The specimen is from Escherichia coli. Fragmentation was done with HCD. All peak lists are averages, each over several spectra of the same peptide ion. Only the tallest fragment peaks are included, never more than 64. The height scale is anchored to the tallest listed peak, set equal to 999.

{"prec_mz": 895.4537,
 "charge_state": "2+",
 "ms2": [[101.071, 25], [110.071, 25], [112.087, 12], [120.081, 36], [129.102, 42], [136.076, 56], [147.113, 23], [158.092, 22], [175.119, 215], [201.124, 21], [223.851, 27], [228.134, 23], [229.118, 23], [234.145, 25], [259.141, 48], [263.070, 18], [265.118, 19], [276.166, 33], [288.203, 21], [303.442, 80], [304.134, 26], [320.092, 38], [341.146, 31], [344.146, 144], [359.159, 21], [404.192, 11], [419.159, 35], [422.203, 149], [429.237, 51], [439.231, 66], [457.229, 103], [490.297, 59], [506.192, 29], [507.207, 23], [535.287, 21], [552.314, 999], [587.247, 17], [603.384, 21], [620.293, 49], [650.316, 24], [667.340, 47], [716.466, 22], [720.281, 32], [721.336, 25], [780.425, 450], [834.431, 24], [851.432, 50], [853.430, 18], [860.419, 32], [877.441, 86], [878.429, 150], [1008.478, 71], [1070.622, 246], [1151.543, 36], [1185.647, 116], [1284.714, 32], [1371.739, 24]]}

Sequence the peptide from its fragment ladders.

In neutral form, the 2+ precursor at m/z 895.4537 has a mass of 1788.893 Da.

y series | from C-terminus | start H2O + H+ (19.018):
y1 175.119: +156.101 = R
y2 288.203: +113.084 = L/I
y4 490.297: +202.094 = a gap, perhaps A + M, or C + V, or T + T
y5 603.384: +113.087 = L/I
y6 716.466: +113.082 = L/I
y(n) 1070.622: +354.156 = a stretch that the mass alone does not identify
y(n) 1185.647: +115.025 = D
y(n) 1284.714: +99.067 = V
y(n) 1371.739: +87.025 = S
The gap from the last y ion to the whole peptide (MH+) is 418.16, which corresponds to a stretch that the mass alone does not identify

The b ladder begins at 1.007 (a proton) and is read from the N-terminus:
b(n) 304.134: +303.127 = a gap, perhaps M(+15.99) + R
b(n) 419.159: +115.025 = D
b(n) 506.192: +87.033 = S
b(n) 720.281: +214.089 = a gap, perhaps D + V

These steps get as far as [303.127 Da]DSVD[354.156 Da]LL[202.094 Da]LR, leaving the gaps open. L stands for leucine or isoleucine, which have the same mass.

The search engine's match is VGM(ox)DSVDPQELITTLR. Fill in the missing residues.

- VGM(ox): calculated 303.125, observed 303.127
- PQE: calculated 354.154, observed 354.156
- TT: calculated 202.095, observed 202.094
Its calculated mass is 1788.893 Da, and the precursor gives 1788.893.

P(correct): 99%
Peak assignments: 101.071 = Q immonium; 112.087 = R-NH3 immonium; 129.102 = a2; 158.092 = y1-NH3; 175.119 = y1; 288.203 = y2; 304.134 = b3; 320.092 = int GM(ox)D; 341.146 = int DPQ; 419.159 = b4; 490.297 = y4; 506.192 = b5; 587.247 = b6-H2O; 603.384 = y5; 716.466 = y6; 720.281 = b7; 1070.622 = y9; 1185.647 = y10; 1284.714 = y11; 1371.739 = y12